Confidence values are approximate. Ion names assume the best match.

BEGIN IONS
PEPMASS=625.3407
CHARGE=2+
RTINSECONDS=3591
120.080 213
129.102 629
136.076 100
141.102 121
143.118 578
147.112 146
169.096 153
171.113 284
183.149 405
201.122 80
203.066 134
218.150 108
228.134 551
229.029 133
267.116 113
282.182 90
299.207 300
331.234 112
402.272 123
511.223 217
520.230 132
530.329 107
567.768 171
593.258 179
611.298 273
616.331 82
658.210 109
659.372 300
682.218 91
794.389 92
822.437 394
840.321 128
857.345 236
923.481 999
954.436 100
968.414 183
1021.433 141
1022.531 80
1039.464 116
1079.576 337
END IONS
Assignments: 147.112 y1 +K | 218.150 y2 +A | 331.234 y3 +L | 402.272 y4 +A | 530.329 y5 +Q | 659.372 y6 +E | 822.437 y7 +Y | 923.481 y8 +T | 1079.576 y10 +GV | 171.113 b2 +GL | 228.134 b3 +G | 129.102 y1-H2O | 201.122 y2-NH3 | 143.118 a2 | 616.331 precursor-H2O^2+ | 136.076 imm(Y)
First choice: GLGVTYEQALAK
Confidence in the match: 99%
PTMs: none | Formula: C56H92N14O18 | Calculated monoisotopic mass: 1248.6714 Da | Intensity explained: 56% | Backbone bonds with an ion: 10 of 11 | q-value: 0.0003 | Observed mass: 1248.667 Da | Cleavage: one end was not made by the enzyme

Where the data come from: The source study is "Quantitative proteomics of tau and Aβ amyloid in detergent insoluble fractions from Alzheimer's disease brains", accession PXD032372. Sample origin: Homo sapiens. Sample conditions: material: frontal cortex; clinical group: Alzheimer's disease. The digest was prepared with trypsin. Spectra were recorded on Orbitrap Eclipse using HCD fragmentation.